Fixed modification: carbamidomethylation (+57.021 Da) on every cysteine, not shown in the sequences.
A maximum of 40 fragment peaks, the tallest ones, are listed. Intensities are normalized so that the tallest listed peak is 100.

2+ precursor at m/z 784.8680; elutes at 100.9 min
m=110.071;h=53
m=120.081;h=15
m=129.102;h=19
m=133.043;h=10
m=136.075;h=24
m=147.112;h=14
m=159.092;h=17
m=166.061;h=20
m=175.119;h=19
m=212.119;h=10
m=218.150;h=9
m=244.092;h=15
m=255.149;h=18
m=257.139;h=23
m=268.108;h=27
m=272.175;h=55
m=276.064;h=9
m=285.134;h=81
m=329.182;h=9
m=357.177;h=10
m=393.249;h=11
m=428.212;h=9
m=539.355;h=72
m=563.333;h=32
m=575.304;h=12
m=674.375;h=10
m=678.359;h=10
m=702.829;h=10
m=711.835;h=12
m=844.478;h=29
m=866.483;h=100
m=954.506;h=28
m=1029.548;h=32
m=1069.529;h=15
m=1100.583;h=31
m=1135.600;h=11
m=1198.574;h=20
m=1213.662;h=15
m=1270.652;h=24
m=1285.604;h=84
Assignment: ASDCYQGLVDELAK (prob. 0.90)
Modifications: only the fixed ones | Precursor error: +1.7 ppm | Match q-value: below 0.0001 | Observed mass: 1567.721 Da
Peak identities:
129.102 y1-H2O
133.043 Imm-C(cam)
136.075 Imm-Y
147.112 y1
218.150 y2
575.304 y5
674.375 y6
844.478 y8
1135.600 y10

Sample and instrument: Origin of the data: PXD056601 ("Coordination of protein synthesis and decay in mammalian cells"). The biological source of the sample is Mus musculus. Cleavage enzyme: trypsin. Precursors were fragmented using HCD; instrument: Orbitrap Exploris 480.